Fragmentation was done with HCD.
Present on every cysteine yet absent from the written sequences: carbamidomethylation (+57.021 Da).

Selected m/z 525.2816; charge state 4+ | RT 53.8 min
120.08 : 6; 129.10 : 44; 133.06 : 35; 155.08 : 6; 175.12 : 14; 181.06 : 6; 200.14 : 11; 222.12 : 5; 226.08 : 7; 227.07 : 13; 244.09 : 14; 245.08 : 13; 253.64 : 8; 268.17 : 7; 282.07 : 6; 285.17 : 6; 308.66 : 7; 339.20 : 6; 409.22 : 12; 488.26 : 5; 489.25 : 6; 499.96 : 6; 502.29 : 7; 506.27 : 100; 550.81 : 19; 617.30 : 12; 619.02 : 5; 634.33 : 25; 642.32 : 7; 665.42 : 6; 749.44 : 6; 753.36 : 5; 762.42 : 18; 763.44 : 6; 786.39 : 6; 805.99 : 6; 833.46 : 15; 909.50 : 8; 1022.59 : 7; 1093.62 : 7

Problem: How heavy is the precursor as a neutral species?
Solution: 2097.097 Da, which is the difference m/z − 1.00728 multiplied by 4.

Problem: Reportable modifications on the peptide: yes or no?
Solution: None to report.

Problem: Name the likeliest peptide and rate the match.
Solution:
#1 DQDEIQRLPGLAKQPSFR 0.99

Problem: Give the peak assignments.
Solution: y4 at 506.27, y5 at 634.33, y10(2+) at 550.81, y6 at 762.42, y7 at 833.46, y1 at 175.12, b2 at 244.09, b2-NH3 at 227.07, int(DE) at 245.08, y5-NH3 at 617.30, y3 at 409.22, int(AK) at 200.14, y4(2+) at 253.64, b2-H2O at 226.08, int(LPG) at 268.17, y9(2+) at 502.29, y5-H2O(2+) at 308.66, imm F at 120.08, y13(3+) at 499.96, int(PGLA) at 339.20, int(QR) at 285.17, y4-NH3 at 489.25, int(PG) at 155.08, y4-H2O at 488.26, y16(3+) at 619.02

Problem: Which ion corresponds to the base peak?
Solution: That's y4 at m/z 506.27, in other words the last 4 residues (PSFR), charge 1+.

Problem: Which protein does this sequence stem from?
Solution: Lysosomal protective protein (CTSA, P10619), residues 31 to 48.

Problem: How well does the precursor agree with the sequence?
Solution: Error in ppm: +0.3 (calculated m/z 525.2815).

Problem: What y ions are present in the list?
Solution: y1, y3, y4, y5, y6, y7, y9, y10, y13 and y16.